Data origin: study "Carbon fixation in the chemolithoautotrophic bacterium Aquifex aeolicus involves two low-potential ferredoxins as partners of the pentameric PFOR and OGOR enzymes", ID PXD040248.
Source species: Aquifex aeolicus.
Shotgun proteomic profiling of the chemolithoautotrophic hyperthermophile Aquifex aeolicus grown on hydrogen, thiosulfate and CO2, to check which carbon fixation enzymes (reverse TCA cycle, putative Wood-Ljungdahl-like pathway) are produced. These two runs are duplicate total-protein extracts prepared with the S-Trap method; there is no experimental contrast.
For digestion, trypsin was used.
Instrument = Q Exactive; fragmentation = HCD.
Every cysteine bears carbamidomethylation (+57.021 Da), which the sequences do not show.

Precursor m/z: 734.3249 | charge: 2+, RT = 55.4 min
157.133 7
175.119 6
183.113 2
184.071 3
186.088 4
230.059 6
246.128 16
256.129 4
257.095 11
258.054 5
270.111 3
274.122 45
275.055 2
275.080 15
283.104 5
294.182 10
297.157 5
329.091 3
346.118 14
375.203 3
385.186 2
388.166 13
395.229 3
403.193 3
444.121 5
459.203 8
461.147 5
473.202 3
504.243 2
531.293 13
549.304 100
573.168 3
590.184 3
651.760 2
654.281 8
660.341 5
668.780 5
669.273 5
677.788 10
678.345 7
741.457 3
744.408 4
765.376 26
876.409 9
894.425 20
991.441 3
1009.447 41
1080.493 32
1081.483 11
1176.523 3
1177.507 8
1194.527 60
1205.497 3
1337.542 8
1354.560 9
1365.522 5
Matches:
1. ICNADESEPGTFK, probability 0.99
Mods: only the fixed ones | Molecular formula: C61H94N16O24S | Theoretical neutral mass: 1466.6348 Da | Precursor mass error: +0.3 ppm | Cleavages seen: 10 of 12 | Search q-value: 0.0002 | From protein: NADH-quinone oxidoreductase subunit F (nuoF, O66841) | Position in protein: 90-102 | Organism: Aquifex aeolicus | Precursor neutral mass: 1466.635 Da | Specificity: one end was not made by the enzyme
Explained peaks: 549.304 -> y5+; 1194.527 -> y11+; 274.122 -> b2+; 1009.447 -> y9+; 1080.493 -> y10+; 765.376 -> y7+; 894.425 -> y8+; 246.128 -> a2+; 275.080 -> internal-CN; 346.118 -> internal-CNA; 388.166 -> b3+; 531.293 -> y5-H2O+; 294.182 -> y2+; 677.788 -> y12++; 1354.560 -> y12+; 876.409 -> y8-H2O+; 1177.507 -> y11-NH3+; 1337.542 -> y12-NH3+; 459.203 -> b4+; 678.345 -> y6+; 669.273 -> y12-NH3++; 660.341 -> y6-H2O+; 668.780 -> y12-H2O++; 461.147 -> internal-CNAD; 186.088 -> internal-NA; 256.129 -> internal-PGT; 991.441 -> y9-H2O+; 1176.523 -> y11-H2O+; 395.229 -> y3+